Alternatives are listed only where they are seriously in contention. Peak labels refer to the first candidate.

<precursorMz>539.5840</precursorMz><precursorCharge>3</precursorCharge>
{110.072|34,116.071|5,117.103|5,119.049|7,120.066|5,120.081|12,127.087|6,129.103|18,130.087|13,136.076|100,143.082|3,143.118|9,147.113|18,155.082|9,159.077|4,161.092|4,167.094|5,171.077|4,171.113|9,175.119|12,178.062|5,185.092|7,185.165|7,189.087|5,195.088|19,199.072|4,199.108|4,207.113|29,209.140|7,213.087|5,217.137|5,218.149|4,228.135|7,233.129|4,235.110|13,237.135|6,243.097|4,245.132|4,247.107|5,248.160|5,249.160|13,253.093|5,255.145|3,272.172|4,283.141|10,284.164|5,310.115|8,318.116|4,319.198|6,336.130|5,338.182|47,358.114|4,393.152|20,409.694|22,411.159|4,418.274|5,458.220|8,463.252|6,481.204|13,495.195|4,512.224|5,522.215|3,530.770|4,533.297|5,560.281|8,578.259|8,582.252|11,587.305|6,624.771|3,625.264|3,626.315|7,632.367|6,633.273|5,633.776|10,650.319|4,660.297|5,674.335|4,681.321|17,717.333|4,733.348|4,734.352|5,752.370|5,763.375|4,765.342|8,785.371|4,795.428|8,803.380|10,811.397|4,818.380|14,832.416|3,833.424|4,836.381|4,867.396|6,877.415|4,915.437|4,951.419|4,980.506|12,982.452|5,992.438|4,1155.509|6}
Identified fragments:
* 147.113 = y1 +K
* 248.160 = y2 +T
* 463.252 = y4 +TN
* 626.315 = y5 +Y
* 763.375 = y6 +H
* 877.415 = y7 +N
* 992.438 = y8 +D
* 1155.509 = y9 +Y
* 578.259 = y9++
* 235.110 = b2 +YA
* 129.103 = y1-H2O
* 130.087 = y1-NH3
* 116.071 = y2-NH3++
* 633.776 = y10-NH3++
* 207.113 = a2
* 110.072 = Imm-H
* 136.076 = Imm-Y
Potential peptides:
  YAVQYDNHYTNTK [99%]
Modifications: none; Molecular formula: C72H101N19O24; Theoretical neutral mass: 1615.7267 Da; Mass error: +2.2 ppm; Intensity explained: 33%

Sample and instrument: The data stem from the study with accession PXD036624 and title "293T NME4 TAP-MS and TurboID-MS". In terms of species, the sample is from Homo sapiens. The sample: strain: HEK293T; material: cells; treatment: bait: NME4. Enzyme: trypsin. Fragmentation by HCD; spectra measured on Q Exactive HF.